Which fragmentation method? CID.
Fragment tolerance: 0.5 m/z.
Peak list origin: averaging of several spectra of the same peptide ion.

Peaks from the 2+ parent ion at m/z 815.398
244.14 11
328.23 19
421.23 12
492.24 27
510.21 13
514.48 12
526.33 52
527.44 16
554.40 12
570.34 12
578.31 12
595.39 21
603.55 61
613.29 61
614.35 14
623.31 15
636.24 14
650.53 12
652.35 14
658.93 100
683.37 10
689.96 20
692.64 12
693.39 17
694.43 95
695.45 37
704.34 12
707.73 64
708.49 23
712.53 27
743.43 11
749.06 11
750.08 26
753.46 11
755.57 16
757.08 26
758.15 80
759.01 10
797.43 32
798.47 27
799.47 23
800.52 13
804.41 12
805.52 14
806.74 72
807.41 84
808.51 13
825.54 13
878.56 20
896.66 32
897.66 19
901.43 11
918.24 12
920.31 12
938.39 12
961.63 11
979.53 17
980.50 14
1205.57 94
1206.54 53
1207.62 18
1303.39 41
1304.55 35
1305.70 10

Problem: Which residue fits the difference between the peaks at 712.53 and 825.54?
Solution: The distance between the peaks is 113.01, which fits the residue mass of leucine or isoleucine (L/I), 113.08.

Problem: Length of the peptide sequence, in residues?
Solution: Its length is 15 residues.

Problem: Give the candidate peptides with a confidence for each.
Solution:
* TPQPET(ph)AIVSGPQPK (fairly confident, 95%)

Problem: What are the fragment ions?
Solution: y2 at 244.14, y5 at 526.33, y5 isotope at 527.44, y12-H3PO4++ or y11++ at 603.55, y6 at 613.29, y6 isotope at 614.35, b6-H3PO4 at 636.24, y12++ at 652.35, y7 at 712.53, prec-H2O++ at 806.74, y8 at 825.54, y9-H2O at 878.56, y9 at 896.66, y9 isotope at 897.66, b8-NH3 at 901.43, b8 at 918.24, y10-H3PO4 at 979.53, y12-H3PO4 at 1205.57, y11 at 1206.54, y11 isotope at 1207.62, y12 at 1303.39, y12 isotope at 1304.55

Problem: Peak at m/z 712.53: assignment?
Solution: For m/z 712.53, the assignment is y7: the last 7 residues (VSGPQPK), charge 1+.

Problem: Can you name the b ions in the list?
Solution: b8.

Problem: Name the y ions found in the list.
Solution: y2, y5, y6, y7, y8, y9, y11 and y12.